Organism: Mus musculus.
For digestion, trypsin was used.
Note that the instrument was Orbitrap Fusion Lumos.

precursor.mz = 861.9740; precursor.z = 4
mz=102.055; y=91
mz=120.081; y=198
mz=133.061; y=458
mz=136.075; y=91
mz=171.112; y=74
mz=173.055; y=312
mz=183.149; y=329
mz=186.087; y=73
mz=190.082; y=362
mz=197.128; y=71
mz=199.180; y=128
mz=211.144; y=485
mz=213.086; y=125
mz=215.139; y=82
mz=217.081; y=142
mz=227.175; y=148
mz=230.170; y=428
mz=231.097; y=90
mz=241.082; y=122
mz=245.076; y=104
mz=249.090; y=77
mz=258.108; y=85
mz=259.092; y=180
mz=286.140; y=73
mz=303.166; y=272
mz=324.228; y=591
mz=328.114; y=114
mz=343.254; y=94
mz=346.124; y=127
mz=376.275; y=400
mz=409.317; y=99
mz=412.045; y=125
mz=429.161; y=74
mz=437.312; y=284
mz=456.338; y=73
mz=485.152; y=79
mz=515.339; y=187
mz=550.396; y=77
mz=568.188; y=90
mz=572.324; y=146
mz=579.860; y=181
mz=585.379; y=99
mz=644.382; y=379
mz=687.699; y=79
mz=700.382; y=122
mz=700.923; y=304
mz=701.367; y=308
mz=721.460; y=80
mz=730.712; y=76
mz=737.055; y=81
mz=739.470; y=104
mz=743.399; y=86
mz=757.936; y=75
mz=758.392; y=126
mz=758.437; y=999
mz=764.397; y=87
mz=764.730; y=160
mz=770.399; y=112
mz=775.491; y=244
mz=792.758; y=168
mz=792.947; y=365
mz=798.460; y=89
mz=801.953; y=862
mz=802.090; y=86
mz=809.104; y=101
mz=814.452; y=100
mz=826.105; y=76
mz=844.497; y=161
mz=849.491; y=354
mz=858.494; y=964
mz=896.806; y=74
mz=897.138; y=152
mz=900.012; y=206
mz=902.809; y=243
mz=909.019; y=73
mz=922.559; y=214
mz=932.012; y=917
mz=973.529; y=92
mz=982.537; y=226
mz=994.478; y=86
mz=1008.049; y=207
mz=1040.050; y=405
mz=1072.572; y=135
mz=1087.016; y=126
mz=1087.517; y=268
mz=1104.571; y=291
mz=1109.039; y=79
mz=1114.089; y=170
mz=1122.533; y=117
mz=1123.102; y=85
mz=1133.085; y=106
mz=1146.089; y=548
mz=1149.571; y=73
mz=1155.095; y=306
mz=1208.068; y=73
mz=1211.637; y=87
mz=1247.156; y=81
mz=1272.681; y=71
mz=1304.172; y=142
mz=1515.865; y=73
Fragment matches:
133.061 → y1 +N
190.082 → y2 +G
303.166 → y3 +L
739.470 → y7
343.254 → b1 +(tmt)-L
456.338 → b2 +L
585.379 → b3 +E
515.339 → b5^2+ +SK(tmt)
579.860 → b6^2+ +E
644.382 → b7^2+ +E
700.923 → b8^2+ +L
1515.865 → b9 +D
758.437 → b9^2+
801.953 → b10^2+ +S
858.494 → b11^2+ +L
932.012 → b12^2+ +M(ox)
982.537 → b13^2+ +T
1040.050 → b14^2+ +D
1104.571 → b15^2+ +E
1155.095 → b16^2+ +T
1211.637 → b17^2+ +I
1247.156 → b18^2+ +A
1304.172 → b19^2+ +N
173.055 → y2-NH3
286.140 → y3-NH3
792.947 → b10-H2O^2+
849.491 → b11-H2O^2+
973.529 → b13-H2O^2+
1146.089 → b16-H2O^2+
171.112 → int. LG
183.149 → int. PI-CO
186.087 → int. AN
197.128 → int. VP
199.180 → int. IL-CO
211.144 → int. PI
213.086 → int. ET-H2O
215.139 → int. TI
217.081 → int. ES
227.175 → int. IL
231.097 → int. ET
241.082 → int. EE-H2O
245.076 → int. DE
249.090 → int. M(ox)T
259.092 → int. EE
324.228 → int. PIL
328.114 → int. TDE-H2O
346.124 → int. TDE
437.312 → int. PILI
550.396 → int. PILIL
102.055 → imm E
230.170 → intact tag
Best hit: (tmt)-LLESK(tmt)EELDSLM(ox)TDETIANVPILILGN, 99%
Modifications: a TMT 6/10/11-plex tag on the N-terminus, a TMT 6/10/11-plex tag on K5 and oxidation on M12 | Mass error: -1.7 ppm | Explained intensity: 68% | Backbone bonds with an ion: 22 of 26 | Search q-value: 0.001 | From protein: Small COPII coat GTPase SAR1B (Sar1b, Q9CQC9) | Protein positions: 108-134 | Observed mass: 3443.867 Da